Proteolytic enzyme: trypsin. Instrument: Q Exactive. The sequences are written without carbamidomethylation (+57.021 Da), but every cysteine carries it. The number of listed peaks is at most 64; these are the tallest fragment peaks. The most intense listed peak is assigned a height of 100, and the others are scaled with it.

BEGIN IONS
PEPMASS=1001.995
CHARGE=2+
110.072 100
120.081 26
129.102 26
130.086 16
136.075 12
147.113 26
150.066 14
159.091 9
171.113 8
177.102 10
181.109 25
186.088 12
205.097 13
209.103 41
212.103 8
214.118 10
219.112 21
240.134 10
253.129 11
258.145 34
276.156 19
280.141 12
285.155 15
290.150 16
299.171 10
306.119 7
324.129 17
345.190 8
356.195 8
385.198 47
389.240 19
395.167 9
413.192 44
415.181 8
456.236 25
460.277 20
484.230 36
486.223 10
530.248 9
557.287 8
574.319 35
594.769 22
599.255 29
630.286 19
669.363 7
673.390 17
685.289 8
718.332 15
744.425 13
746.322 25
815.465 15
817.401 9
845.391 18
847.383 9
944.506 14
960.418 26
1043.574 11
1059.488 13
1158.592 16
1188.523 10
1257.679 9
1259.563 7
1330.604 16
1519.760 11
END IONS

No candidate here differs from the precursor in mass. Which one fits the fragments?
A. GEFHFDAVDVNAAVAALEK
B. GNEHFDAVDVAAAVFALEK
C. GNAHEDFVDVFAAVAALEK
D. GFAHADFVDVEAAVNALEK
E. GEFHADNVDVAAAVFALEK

D = GFAHADFVDVEAAVNALEK.

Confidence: confident, 99%
Explained peaks:
| m/z | ion |
|---|---|
| 110.072 | Imm-H |
| 120.081 | Imm-F |
| 129.102 | y1-H2O |
| 130.086 | y1-NH3 |
| 147.113 | y1 |
| 171.113 | int(AV) |
| 177.102 | a2 |
| 181.109 | int(AH-CO) |
| 186.088 | int(NA) |
| 205.097 | b2 |
| 209.103 | int(AH) |
| 214.118 | int(VN) |
| 219.112 | int(FA) |
| 258.145 | y2-H2O |
| 276.156 | y2 |
| 280.141 | int(AHA) |
| 285.155 | int(AVN) |
| 299.171 | int(NAL) |
| 324.129 | int(HAD) |
| 356.195 | int(AAVN) |
| 385.198 | a4 |
| 389.240 | y3 |
| 395.167 | int(AHAD) |
| 413.192 | b4 |
| 415.181 | int(DVEA) |
| 456.236 | a5 |
| 460.277 | y4 |
| 484.230 | b5 |
| 530.248 | b10++ |
| 557.287 | y5-NH3 |
| 574.319 | y5 |
| 594.769 | b11++ |
| 599.255 | b6 |
| 630.286 | b12++ |
| 673.390 | y6 |
| 718.332 | a7 |
| 744.425 | y7 |
| 746.322 | b7 |
| 815.465 | y8 |
| 817.401 | a8 |
| 845.391 | b8 |
| 944.506 | y9 |
| 960.418 | b9 |
| 1043.574 | y10 |
| 1059.488 | b10 |
| 1158.592 | y11 |
| 1188.523 | b11 |
| 1257.679 | y12 |
| 1259.563 | b12 |
| 1330.604 | b13 |
| 1519.760 | y14 |